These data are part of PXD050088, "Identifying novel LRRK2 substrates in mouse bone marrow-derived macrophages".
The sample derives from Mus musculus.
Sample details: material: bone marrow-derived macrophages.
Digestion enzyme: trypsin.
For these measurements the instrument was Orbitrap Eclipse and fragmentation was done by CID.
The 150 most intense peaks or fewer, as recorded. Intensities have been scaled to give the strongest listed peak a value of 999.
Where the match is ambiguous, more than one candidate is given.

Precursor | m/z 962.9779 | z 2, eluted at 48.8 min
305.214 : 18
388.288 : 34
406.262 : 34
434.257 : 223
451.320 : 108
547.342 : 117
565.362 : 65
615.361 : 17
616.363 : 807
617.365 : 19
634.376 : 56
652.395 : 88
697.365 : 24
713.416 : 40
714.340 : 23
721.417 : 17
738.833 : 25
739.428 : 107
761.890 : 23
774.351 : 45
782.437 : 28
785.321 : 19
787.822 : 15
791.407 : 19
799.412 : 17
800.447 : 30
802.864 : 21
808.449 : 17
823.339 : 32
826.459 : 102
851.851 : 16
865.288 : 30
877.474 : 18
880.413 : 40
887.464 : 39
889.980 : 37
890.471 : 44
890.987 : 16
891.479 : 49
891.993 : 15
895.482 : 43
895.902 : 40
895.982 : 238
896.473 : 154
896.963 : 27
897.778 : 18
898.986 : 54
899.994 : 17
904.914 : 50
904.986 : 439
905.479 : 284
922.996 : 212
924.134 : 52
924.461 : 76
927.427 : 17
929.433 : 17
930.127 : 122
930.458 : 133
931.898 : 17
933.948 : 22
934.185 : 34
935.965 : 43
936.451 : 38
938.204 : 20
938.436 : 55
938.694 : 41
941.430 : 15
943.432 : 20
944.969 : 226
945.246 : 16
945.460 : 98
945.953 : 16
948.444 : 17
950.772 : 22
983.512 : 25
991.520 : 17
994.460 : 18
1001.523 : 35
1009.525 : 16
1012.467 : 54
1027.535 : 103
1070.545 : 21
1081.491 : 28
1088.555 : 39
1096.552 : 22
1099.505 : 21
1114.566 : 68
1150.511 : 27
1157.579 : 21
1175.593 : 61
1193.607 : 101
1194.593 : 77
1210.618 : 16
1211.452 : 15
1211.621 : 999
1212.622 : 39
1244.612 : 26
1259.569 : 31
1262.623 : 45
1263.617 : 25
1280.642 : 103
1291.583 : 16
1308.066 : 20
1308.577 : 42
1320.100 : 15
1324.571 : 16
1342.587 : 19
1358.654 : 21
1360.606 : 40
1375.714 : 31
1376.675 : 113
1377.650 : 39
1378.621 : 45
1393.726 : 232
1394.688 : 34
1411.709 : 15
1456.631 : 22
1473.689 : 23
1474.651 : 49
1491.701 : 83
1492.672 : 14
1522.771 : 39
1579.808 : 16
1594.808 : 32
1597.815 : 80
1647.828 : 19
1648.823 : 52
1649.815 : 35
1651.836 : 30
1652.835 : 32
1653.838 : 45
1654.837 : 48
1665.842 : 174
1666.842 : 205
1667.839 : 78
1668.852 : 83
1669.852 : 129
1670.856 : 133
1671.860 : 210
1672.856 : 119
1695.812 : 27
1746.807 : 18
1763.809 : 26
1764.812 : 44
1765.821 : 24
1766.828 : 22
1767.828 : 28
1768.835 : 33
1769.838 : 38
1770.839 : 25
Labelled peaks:
* 451.320 = y1 +K[TMTpro]
* 565.362 = y2 +N
* 652.395 = y3 +S
* 739.428 = y4 +S
* 826.459 = y5 +S
* 1027.535 = y7 +NS
* 1114.566 = y8 +S
* 1211.621 = y9 +P
* 1378.621 = y10 +S[Phospho]
* 1491.701 = y11 +L
* 434.257 = b1 +[TMTpro]-E
* 547.342 = b2 +L
* 714.340 = b3 +S[Phospho]
* 1012.467 = b6 +PSN
* 1099.505 = b7 +S
* 1360.606 = b10 +SSS
* 1474.651 = b11 +N
* 721.417 = y4-H2O
* 808.449 = y5-H2O
* 895.482 = y6-H2O
* 1009.525 = y7-H2O
* 1096.552 = y8-H2O
* 1193.607 = y9-H2O
* 1194.593 = y9-NH3
* 1280.642 = y10-H3PO4
* 1393.726 = y11-H3PO4
* 1473.689 = y11-H2O
* 697.365 = y11-H3PO4++
* 616.363 = b3-H3PO4
* 713.416 = b4-H3PO4
* 800.447 = b5-H3PO4
* 880.413 = b5-H2O
* 994.460 = b6-H2O
* 1001.523 = b7-H3PO4
* 1081.491 = b7-H2O
* 1088.555 = b8-H3PO4
* 1175.593 = b9-H3PO4
* 1262.623 = b10-H3PO4
* 1342.587 = b10-H2O
* 1456.631 = b11-H2O
* 406.262 = a1
* 305.214 = whole tag
* 617.365 = b3-H3PO4 iso1
* 1212.622 = y9 iso1
* 1263.617 = b10-H3PO4 iso1
Peptide: [TMTpro]-ELS[Phospho]PSNSSSSNK[TMTpro]
Probability: 99%
PTMs: a TMTpro tag on the N-terminus, phosphorylation on S3 and a TMTpro tag on K12 | Elemental formula: C64[13C]14H132N17[15N]4O32P | Matched intensity: 43% | Backbone bonds with an ion: 11 of 11 | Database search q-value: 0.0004 | Taxon: Mus musculus | Measured neutral mass: 1923.941 Da | Order taken from the database: none